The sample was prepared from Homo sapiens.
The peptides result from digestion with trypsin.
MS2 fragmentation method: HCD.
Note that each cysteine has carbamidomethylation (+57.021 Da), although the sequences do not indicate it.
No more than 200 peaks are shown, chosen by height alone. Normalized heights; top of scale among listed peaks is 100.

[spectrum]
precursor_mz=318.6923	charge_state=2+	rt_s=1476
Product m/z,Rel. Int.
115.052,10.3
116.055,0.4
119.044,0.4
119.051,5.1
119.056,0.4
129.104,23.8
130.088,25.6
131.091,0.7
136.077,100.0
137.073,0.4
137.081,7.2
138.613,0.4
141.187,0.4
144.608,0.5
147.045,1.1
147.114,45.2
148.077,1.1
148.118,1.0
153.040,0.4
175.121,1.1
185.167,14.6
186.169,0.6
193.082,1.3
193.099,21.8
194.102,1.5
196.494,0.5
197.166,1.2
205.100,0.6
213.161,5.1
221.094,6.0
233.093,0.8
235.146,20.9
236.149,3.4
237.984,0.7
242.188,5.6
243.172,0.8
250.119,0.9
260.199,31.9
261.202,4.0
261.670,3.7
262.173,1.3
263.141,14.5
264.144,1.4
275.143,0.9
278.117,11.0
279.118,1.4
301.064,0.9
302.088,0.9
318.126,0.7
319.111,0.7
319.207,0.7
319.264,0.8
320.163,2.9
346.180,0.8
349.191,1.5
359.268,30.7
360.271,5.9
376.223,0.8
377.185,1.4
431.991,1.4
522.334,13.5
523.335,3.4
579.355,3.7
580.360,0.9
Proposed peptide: GGYVIK 0.98
Elemental formula: C30H49N7O8
Theoretical neutral mass: 635.3643 Da
Mass error: +9.1 ppm
Share of listed intensity explained: 94%
Bonds covered: 5 of 5
Source protein: Phenylalanine--tRNA ligase beta subunit (FARSB, Q9NSD9)
Protein positions: 531-536
Neutral mass: 635.370 Da
Residues whose order the peaks leave open: none
Peak assignments: {"115.052": "b2", "116.055": "b2 iso1", "129.104": "y1-H2O", "130.088": "y1-NH3", "131.091": "y1-NH3 iso1", "136.077": "imm(Y)", "137.081": "imm(Y) iso1", "147.114": "y1", "148.118": "y1 iso1", "185.167": "internal VI-CO", "186.169": "internal VI-CO iso1", "193.099": "internal GY-CO", "194.102": "internal GY-CO iso1", "213.161": "internal VI", "221.094": "internal GY", "235.146": "internal YV-CO", "236.149": "internal YV-CO iso1", "242.188": "y2-H2O", "243.172": "y2-NH3", "250.119": "a3", "260.199": "y2", "261.202": "y2 iso1", "261.670": "y4 2+", "262.173": "y4 2+ iso1", "263.141": "internal YV", "264.144": "internal YV iso1", "278.117": "b3", "279.118": "b3 iso1", "320.163": "internal GYV", "349.191": "a4", "359.268": "y3", "360.271": "y3 iso1", "377.185": "b4", "522.334": "y4", "523.335": "y4 iso1", "579.355": "y5", "580.360": "y5 iso1"}